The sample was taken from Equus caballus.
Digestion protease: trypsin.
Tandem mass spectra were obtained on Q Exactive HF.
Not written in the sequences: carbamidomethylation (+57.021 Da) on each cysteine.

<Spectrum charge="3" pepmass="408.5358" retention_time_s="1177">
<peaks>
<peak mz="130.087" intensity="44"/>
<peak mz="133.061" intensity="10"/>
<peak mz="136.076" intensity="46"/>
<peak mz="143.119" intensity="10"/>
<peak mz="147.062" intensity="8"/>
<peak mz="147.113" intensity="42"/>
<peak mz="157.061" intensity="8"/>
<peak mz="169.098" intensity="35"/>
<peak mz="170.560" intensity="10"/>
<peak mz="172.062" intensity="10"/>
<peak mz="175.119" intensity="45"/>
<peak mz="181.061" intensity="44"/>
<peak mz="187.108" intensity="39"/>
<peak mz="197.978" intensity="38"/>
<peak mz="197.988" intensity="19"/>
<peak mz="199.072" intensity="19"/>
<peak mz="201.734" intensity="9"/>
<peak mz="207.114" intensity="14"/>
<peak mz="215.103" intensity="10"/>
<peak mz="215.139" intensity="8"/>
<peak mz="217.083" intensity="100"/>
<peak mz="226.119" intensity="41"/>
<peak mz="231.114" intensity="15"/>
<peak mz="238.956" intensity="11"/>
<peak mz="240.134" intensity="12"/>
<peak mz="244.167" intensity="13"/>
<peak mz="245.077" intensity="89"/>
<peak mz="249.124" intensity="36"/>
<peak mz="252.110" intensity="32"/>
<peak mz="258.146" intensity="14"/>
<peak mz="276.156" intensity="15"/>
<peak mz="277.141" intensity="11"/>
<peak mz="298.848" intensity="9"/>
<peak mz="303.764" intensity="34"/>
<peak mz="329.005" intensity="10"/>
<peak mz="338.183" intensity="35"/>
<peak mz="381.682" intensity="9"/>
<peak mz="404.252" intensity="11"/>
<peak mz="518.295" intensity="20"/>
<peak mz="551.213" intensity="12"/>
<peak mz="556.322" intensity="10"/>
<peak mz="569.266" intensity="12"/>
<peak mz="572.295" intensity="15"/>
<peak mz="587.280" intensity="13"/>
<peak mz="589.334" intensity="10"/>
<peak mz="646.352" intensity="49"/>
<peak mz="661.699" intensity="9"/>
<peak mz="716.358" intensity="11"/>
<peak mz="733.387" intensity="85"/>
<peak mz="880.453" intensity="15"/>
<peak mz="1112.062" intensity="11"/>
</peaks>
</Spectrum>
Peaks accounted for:
147.113 y1
276.156 y2
404.252 y3
518.295 y4
589.334 y5
646.352 y6
733.387 y7
880.453 y8
215.103 b2
130.087 y1-17
258.146 y2-18
716.358 y7-17
187.108 a2
Suggested sequence: VDEFSGANKEK (confident)
Modifications: none
Precursor mass error: +2.1 ppm
Matched intensity: 30%
Bonds covered: 9 of 10
Neutral mass: 1222.586 Da